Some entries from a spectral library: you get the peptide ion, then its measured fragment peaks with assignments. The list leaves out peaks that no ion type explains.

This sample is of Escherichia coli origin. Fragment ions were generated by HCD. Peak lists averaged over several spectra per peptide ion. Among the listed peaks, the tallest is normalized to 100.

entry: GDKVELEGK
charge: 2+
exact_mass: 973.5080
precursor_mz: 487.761
x: [102.055, 129.102, 130.087, 145.061, 147.113, 173.056, 186.124, 187.108, 204.135, 229.118, 244.129, 283.140, 301.151, 315.167, 333.177, 342.203, 382.209, 393.224, 400.220, 401.737, 446.262, 459.252, 478.757, 529.263, 557.294, 575.304, 642.346, 674.372, 802.466]
I: [3, 100, 12, 4, 18, 4, 10, 3, 44, 6, 5, 13, 4, 11, 10, 4, 9, 7, 12, 13, 12, 4, 5, 4, 8, 25, 3, 31, 4]
assignment: ["imm. E", "y1-H2O", "y1-NH3", "a2", "y1", "b2", "y2-H2O", "y2-NH3", "y2", "internal VE", "internal DK", "b3-H2O", "b3", "y3-H2O", "y3", "internal VEL", "b4-H2O", "y7-NH3++", "b4", "y7++", "y4", "y8++", "precursor-H2O++", "b5", "y5-H2O", "y5", "b6", "y6", "y7"]
ID confidence: very high

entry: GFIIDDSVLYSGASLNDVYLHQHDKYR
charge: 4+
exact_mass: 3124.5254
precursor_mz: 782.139
x: [300.083, 318.094, 318.181, 417.162, 466.278, 630.318, 679.853, 718.364, 737.370, 794.387, 846.425, 850.928, 894.444, 929.963, 958.476, 983.483, 993.482, 1001.992, 1075.016, 1083.526, 1096.565, 1131.568, 1140.068, 1259.626, 1358.697]
I: [23, 19, 53, 20, 35, 16, 21, 26, 16, 36, 28, 21, 45, 21, 66, 46, 28, 100, 21, 79, 25, 16, 43, 30, 16]
assignment: ["internal DDS-H2O", "internal DDS", "b3", "internal DDSV", "y3", "y9++", "y10++", "y5", "y11++", "y12++", "y6", "y13++", "y14++", "y15++", "y16++", "y7", "y17-NH3++", "y17++", "y18-NH3++", "y18++", "y8", "b21-H2O++", "y19++", "y9", "y10"]
ID confidence: very high